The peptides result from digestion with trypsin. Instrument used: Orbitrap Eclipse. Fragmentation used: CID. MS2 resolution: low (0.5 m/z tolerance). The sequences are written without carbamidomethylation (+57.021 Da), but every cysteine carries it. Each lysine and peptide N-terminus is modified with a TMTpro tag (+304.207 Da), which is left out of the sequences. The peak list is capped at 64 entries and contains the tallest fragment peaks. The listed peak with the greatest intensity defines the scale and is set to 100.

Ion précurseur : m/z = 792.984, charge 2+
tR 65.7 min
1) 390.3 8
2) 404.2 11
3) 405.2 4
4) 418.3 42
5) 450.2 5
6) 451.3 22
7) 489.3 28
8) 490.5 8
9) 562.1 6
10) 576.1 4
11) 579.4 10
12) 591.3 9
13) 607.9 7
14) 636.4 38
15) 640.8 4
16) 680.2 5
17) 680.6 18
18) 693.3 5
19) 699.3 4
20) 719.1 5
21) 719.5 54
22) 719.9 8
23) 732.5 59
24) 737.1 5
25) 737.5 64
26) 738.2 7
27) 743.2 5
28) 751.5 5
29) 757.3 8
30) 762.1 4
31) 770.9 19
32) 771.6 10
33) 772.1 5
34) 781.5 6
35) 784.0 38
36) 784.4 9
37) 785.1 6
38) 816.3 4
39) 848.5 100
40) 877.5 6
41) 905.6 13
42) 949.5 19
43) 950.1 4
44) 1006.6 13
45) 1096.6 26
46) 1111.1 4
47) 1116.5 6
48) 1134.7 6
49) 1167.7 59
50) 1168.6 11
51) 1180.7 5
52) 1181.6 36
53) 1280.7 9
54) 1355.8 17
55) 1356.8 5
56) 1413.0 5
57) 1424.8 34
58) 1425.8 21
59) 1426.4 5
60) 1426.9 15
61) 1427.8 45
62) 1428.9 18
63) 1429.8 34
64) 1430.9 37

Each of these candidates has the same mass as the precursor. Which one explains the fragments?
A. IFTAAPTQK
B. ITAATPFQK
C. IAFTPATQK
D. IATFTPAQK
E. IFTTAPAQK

C
Matching the b and y ions to the spectrum gives 10 for A, 7 for B, 15 for C, 10 for D and 6 for E.

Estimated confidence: confident
Peak identities: 848.5 -> y_5, 737.5 -> b_4, 1167.7 -> y_8, 719.5 -> b_4-H2O, 418.3 -> b_1, 784.0 -> parent-H2O²⁺, 636.4 -> b_3, 489.3 -> b_2, 1096.6 -> y_7, 451.3 -> y_1, 949.5 -> y_6, 680.6 -> y_3, 905.6 -> b_6, 1006.6 -> b_7, 1168.6 -> y_8 13C, 579.4 -> y_2, 390.3 -> a_1, 490.5 -> b_2 13C, 1134.7 -> b_8, 877.5 -> a_6, 751.5 -> y_4